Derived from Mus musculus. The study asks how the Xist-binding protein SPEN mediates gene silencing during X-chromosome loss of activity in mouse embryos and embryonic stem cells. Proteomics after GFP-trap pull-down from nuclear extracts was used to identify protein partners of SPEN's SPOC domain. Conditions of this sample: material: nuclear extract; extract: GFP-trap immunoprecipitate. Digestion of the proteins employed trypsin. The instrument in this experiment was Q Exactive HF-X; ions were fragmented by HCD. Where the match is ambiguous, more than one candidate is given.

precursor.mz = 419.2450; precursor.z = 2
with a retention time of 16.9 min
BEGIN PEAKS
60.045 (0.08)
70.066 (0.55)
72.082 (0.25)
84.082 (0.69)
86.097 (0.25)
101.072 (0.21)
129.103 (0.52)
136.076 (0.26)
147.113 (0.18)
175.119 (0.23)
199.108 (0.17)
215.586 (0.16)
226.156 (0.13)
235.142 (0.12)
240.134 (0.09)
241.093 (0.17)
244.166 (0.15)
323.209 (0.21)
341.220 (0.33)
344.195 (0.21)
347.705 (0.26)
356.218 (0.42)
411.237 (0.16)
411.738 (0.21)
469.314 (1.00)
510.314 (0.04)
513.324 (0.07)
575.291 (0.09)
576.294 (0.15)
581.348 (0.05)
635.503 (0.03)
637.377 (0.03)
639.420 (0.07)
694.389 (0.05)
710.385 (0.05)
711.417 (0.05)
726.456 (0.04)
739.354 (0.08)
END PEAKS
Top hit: (-17.03)-QKEKPPK
Certainty: near certain, 98%
Other possibilities: -
Precursor error: -0.2 ppm; Matched intensity: 52%; Backbone bonds with an ion: 6 of 6; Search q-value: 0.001; Protein: Uncharacterized protein (B230207O21Rik, Q3USU8); Residues the ladder does not order: none
Fragment matches: immonium P 70.07, immonium K-NH3 84.08, immonium Q 101.07, y1-H2O 129.10, y1 147.11, y2-H2O 226.16, b2 240.13, y2 244.17, y3-H2O 323.21, y3 341.22, y4 469.31, y6 726.46